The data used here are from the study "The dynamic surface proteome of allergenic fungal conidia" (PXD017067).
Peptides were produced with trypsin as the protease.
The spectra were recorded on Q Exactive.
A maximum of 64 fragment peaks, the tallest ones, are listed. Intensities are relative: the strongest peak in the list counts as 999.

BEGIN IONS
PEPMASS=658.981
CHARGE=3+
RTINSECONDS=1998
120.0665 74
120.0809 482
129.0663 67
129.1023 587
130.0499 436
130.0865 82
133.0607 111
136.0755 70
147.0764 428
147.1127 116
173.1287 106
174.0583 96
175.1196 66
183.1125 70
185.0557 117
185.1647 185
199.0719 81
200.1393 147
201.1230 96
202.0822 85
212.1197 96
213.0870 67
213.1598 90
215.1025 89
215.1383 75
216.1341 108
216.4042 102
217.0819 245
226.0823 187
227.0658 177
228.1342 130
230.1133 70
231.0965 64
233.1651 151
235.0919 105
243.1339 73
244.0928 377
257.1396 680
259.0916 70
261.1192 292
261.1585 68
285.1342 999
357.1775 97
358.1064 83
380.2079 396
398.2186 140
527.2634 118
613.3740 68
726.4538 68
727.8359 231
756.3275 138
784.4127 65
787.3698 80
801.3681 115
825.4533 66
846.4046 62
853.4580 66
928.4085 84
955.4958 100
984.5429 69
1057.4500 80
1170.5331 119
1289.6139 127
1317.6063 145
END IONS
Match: HFIEGGDLGNREEFINQ
Assignment confidence: confident
Modifications: none; Matched intensity: 57%; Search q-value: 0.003; Termini: one end was not made by the enzyme; Stretches of unproven order: H1-F2, G5-D7, L8-E13
Fragment ions: immonium F (120.0809) | y1-H2O (129.0663) | y1-NH3 (130.0499) | y1 (147.0764) | internal IN-CO (200.1393) | internal IE-CO (215.1383) | internal IN (228.1342) | internal EE-CO (231.0965) | internal FI-CO (233.1651) | internal IE (243.1339) | y2-NH3 (244.0928) | a2 (257.1396) | internal EE (259.0916) | y2 (261.1192) | internal FI (261.1585) | b2 (285.1342) | y3-NH3 (357.1775) | b3-H2O (380.2079) | b3 (398.2186) | b4 (527.2634) | b13^2 (727.8359) | b7 (756.3275) | b14^2 (801.3681) | y11-NH3 (1317.6063)